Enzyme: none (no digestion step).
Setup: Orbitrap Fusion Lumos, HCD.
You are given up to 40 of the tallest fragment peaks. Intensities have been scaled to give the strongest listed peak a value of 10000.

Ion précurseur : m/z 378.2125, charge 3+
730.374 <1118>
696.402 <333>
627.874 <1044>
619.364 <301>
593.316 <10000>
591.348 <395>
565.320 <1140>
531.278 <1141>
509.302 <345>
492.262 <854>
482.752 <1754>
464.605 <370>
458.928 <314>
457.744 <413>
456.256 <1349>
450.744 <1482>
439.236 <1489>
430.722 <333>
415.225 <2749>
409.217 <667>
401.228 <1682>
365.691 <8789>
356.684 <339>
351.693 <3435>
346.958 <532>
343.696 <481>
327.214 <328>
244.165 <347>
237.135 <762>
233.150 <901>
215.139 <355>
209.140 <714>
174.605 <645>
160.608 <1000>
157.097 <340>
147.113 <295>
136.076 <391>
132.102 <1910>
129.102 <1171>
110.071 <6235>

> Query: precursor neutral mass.
1131.616 Da, where the mass equals 3 times (m/z − 1.00728).

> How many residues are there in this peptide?
A total of 10 residues.

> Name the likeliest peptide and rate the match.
{"RVAEHHVATL": 0.99}

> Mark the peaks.
593.32 b5, 365.69 b6^2, 110.07 imm H, 415.23 b7^2, 132.10 y1, 450.74 b8^2, 456.26 b4, 565.32 a5, 730.37 b6, 233.15 y2, 492.26 b9-H2O^2, 237.14 internal HV, 209.14 internal HV-CO, 409.22 internal HVAT, 215.14 y2-H2O, 356.68 b6-H2O^2, 327.21 b3

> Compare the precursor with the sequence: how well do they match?
Theory gives m/z 378.2122; the error is then +0.7 ppm.

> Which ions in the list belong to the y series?
y1 and y2.

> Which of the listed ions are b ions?
b3, b4, b5, b6, b7 and b8.

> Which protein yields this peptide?
Cell division cycle protein 20 homolog (CDC20, Q12834), residues 296 to 305.